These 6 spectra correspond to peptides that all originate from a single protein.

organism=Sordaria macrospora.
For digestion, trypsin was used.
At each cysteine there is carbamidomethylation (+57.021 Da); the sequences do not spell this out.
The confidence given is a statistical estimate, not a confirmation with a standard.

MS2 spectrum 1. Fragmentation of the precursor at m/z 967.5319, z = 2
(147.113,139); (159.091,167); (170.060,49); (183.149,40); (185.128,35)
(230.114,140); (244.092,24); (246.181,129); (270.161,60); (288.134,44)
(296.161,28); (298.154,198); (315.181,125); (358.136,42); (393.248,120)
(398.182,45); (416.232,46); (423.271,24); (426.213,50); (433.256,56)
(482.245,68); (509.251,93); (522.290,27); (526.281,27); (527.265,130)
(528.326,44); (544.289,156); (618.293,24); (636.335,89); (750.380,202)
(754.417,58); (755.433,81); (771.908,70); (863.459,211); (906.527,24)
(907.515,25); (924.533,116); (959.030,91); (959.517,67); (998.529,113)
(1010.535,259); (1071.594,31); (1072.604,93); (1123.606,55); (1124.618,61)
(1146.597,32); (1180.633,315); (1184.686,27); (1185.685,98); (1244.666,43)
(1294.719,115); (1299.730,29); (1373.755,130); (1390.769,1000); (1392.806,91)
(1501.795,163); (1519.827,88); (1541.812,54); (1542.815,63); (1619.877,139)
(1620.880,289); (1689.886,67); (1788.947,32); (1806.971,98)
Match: KWTQPLGLFINNEFVK (very strong, 99%)
Peaks accounted for: 147.113 y1+, 246.181 y2+, 393.248 y3+, 522.290 y4+, 636.335 y5+, 750.380 y6+, 863.459 y7+, 1010.535 y8+, 1123.606 y9+, 1180.633 y10+, 1390.769 y12+, 1619.877 y14+, 315.181 b2+, 416.232 b3+, 544.289 b4+, 754.417 b6+, 924.533 b8+, 1071.594 b9+, 1184.686 b10+, 1541.812 b13+, 1373.755 y12-NH3+, 1501.795 y13-NH3+, 1788.947 y15-NH3+, 298.154 b2-NH3+, 526.281 b4-H2O+, 527.265 b4-NH3+, 906.527 b8-H2O+, 907.515 b8-NH3+, 959.030 precursor-NH3++, 230.114 TQ internal, 244.092 NE internal, 288.134 WT internal, 358.136 NNE internal, 159.091 immonium W, 1124.618 y9+ isotope, 1542.815 b13+ isotope

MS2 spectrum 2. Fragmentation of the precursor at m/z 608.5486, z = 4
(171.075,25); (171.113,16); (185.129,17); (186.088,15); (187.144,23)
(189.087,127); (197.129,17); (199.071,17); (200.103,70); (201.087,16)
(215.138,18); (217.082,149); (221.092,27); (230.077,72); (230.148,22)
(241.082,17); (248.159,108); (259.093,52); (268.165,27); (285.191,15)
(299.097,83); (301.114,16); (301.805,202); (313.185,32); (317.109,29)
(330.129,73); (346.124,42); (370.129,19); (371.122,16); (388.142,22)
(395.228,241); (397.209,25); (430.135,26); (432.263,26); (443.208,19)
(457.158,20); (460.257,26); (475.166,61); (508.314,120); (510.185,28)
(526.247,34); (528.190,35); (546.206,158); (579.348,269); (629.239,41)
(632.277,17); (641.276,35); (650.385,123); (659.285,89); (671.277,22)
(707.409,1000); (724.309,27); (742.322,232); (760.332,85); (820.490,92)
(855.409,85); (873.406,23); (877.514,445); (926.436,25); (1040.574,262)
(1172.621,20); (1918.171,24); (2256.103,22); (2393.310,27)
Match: SEEEALTLANDSMYGLGAALFTK (very strong, 99%)
Peaks accounted for: 248.159 y2+, 395.228 y3+, 508.314 y4+, 579.348 y5+, 650.385 y6+, 707.409 y7+, 820.490 y8+, 877.514 y9+, 1040.574 y10+, 217.082 b2+, 346.124 b3+, 475.166 b4+, 546.206 b5+, 659.285 b6+, 760.332 b7+, 873.406 b8+, 230.148 y2-H2O+, 199.071 b2-H2O+, 457.158 b4-H2O+, 528.190 b5-H2O+, 641.276 b6-H2O+, 742.322 b7-H2O+, 855.409 b8-H2O+, 926.436 b9-H2O+, 189.087 a2+, 171.113 GL internal, 185.129 AL internal, 186.088 AN internal, 187.144 LT-CO internal, 197.129 LT-H2O internal, 200.103 GAA internal, 201.087 EA internal, 215.138 LT internal, 221.092 YG internal, 230.077 ND internal, 241.082 EE-H2O internal, 259.093 EE internal, 299.097 NDS-H2O internal, 301.114 AND internal, 313.185 LGAA internal, 317.109 NDS internal, 330.129 EEA internal, 388.142 ANDS internal

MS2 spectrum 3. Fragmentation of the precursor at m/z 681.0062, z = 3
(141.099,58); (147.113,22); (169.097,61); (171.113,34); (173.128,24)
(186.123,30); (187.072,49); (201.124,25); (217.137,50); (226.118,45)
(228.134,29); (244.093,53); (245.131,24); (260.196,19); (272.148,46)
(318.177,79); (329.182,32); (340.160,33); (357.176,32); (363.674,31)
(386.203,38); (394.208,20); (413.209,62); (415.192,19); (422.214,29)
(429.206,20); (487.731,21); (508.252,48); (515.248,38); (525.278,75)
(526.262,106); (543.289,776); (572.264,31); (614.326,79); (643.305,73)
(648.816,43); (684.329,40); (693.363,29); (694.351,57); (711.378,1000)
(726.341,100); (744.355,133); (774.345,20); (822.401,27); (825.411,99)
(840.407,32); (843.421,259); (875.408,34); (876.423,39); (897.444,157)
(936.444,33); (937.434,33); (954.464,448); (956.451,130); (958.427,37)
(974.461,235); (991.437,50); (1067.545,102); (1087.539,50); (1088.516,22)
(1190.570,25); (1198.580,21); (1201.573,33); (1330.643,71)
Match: AGKEEGATVMLGGEPAPQNGK (very strong, 99%)
Peaks accounted for: 147.113 y1+, 318.177 y3+, 543.289 y5+, 272.148 y5++, 614.326 y6+, 711.378 y7+, 897.444 y9+, 954.464 y10+, 1067.545 y11+, 1198.580 y12+, 386.203 b4+, 515.248 b5+, 572.264 b6+, 643.305 b7+, 744.355 b8+, 843.421 b9+, 422.214 b9++, 974.461 b10+, 487.731 b10++, 1087.539 b11+, 1330.643 b14+, 186.123 y2-H2O+, 429.206 y4-NH3+, 526.262 y5-NH3+, 694.351 y7-NH3+, 822.401 y8-H2O+, 936.444 y10-H2O+, 937.434 y10-NH3+, 525.278 y11-H2O++, 726.341 b8-H2O+, 363.674 b8-H2O++, 825.411 b9-H2O+, 413.209 b9-H2O++, 956.451 b10-H2O+, 169.097 PA internal, 171.113 LG internal, 173.128 TV-CO internal, 187.072 EG internal, 201.124 TV internal, 217.137 ML-CO internal, 226.118 PQ internal, 228.134 LGG internal, 244.093 GGE internal, 245.131 ML internal, 329.182 GATV internal, 340.160 PQN internal, 357.176 LGGE internal, 394.208 PAPQ internal, 508.252 PAPQN internal

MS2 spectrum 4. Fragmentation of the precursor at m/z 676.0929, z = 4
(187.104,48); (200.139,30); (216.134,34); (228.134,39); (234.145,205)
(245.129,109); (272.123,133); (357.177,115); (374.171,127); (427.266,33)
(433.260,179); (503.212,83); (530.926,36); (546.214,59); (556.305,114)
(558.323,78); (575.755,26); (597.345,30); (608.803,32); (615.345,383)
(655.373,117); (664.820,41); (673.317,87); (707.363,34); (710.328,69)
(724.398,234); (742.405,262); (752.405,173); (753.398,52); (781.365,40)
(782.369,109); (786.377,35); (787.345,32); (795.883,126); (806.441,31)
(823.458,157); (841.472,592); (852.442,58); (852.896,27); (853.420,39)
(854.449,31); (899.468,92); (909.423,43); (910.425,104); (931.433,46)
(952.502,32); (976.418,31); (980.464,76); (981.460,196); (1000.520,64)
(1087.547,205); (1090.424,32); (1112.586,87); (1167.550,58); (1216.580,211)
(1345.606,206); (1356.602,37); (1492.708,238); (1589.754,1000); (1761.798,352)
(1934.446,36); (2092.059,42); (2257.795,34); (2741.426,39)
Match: AKVQEVSVVGDPFEESTFHGPQVSK (very strong, 99%)
Peaks accounted for: 234.145 y2+, 558.323 y5+, 615.345 y6+, 752.405 y7+, 899.468 y8+, 1000.520 y9+, 1087.547 y10+, 1216.580 y11+, 608.803 y11++, 673.317 y12++, 1492.708 y13+, 1589.754 y14+, 852.896 y15++, 1761.798 y16+, 980.464 y18++, 200.139 b2+, 427.266 b4+, 556.305 b5+, 655.373 b6+, 742.405 b7+, 841.472 b8+, 1112.586 b11+, 216.134 y2-H2O+, 597.345 y6-H2O+, 664.820 y12-NH3++, 786.377 y14-H2O++, 724.398 b7-H2O+, 823.458 b8-H2O+, 228.134 VQ internal, 245.129 PF internal, 272.123 VGD internal, 357.177 VQE internal, 374.171 PFE internal, 503.212 PFEE internal

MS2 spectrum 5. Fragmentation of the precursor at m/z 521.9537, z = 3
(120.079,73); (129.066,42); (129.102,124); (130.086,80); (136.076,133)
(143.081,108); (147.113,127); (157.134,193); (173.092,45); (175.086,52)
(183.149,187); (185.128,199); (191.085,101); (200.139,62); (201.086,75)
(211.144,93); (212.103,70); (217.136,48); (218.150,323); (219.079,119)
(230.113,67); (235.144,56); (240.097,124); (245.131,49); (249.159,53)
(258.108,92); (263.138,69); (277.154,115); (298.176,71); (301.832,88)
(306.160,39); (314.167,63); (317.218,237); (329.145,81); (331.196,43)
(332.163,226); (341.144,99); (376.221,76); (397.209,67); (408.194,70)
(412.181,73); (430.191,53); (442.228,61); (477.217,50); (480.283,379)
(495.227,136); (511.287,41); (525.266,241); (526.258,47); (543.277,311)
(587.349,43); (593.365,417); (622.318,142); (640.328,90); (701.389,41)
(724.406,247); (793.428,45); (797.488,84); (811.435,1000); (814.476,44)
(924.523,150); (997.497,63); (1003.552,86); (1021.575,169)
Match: LAEQTPLSMLYVAK (very strong, 99%)
Peaks accounted for: 147.113 y1+, 218.150 y2+, 317.218 y3+, 480.283 y4+, 593.365 y5+, 724.406 y6+, 811.435 y7+, 924.523 y8+, 1021.575 y9+, 511.287 y9++, 185.128 b2+, 314.167 b3+, 442.228 b4+, 543.277 b5+, 640.328 b6+, 129.102 y1-H2O+, 130.086 y1-NH3+, 200.139 y2-H2O+, 793.428 y7-H2O+, 1003.552 y9-H2O+, 525.266 b5-H2O+, 622.318 b6-H2O+, 157.134 a2+, 173.092 AE-CO internal, 183.149 PL-CO internal, 191.085 SM-CO internal, 201.086 AE internal, 211.144 PL internal, 212.103 QT-H2O internal, 217.136 ML-CO internal, 219.079 SM internal, 230.113 QT internal, 235.144 YV-CO internal, 240.097 EQ-H2O internal, 245.131 ML internal, 249.159 LY-CO internal, 258.108 EQ internal, 263.138 YV internal, 277.154 LY internal, 298.176 PLS internal, 329.145 AEQ internal, 332.163 LSM internal, 376.221 LYV internal, 408.194 MLY internal, 430.191 AEQT internal, 495.227 SMLY internal, 136.076 immonium Y

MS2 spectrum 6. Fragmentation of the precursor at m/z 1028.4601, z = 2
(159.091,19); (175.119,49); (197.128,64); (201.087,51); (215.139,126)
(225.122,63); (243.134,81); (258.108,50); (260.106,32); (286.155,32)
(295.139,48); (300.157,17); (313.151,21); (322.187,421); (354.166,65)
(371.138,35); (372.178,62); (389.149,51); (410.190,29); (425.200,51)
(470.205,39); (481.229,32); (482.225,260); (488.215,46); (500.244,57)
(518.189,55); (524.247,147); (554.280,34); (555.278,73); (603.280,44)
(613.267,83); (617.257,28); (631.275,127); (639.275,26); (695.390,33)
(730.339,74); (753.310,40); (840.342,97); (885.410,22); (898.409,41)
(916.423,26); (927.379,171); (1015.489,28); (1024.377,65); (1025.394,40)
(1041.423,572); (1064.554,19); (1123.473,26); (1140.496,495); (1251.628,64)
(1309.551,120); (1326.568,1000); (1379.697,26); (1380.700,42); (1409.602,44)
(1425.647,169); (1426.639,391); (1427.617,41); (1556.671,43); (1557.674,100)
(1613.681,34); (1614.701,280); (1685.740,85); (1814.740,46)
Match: EIEAGMVWVNSSNDSDFR (very strong, 99%)
Peaks accounted for: 175.119 y1+, 322.187 y2+, 524.247 y4+, 639.275 y5+, 753.310 y6+, 840.342 y7+, 927.379 y8+, 1041.423 y9+, 1140.496 y10+, 1326.568 y11+, 1425.647 y12+, 1556.671 y13+, 1613.681 y14+, 243.134 b2+, 372.178 b3+, 500.244 b5+, 631.275 b6+, 730.339 b7+, 916.423 b8+, 1015.489 b9+, 1024.377 y9-NH3+, 1123.473 y10-NH3+, 1309.551 y11-NH3+, 225.122 b2-H2O+, 354.166 b3-H2O+, 425.200 b4-H2O+, 482.225 b5-H2O+, 613.267 b6-H2O+, 898.409 b8-H2O+, 215.139 a2+, 603.280 a6+, 201.087 EA internal, 258.108 EAG internal, 260.106 AGM internal, 286.155 VW internal, 389.149 EAGM internal, 159.091 immonium W

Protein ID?
aldehyde dehydrogenase (NAD(+)) (SMACR_06449, A0A8S8ZH80).

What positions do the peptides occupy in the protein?
KWTQPLGLFINNEFVK (62-77), LAEQTPLSMLYVAK (239-252), AKVQEVSVVGDPFEESTFHGPQVSK (369-393), AGKEEGATVMLGGEPAPQNGK (405-425), SEEEALTLANDSMYGLGAALFTK (460-482), EIEAGMVWVNSSNDSDFR (493-510).

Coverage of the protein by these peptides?
In residues: 117 of 545, or 21%.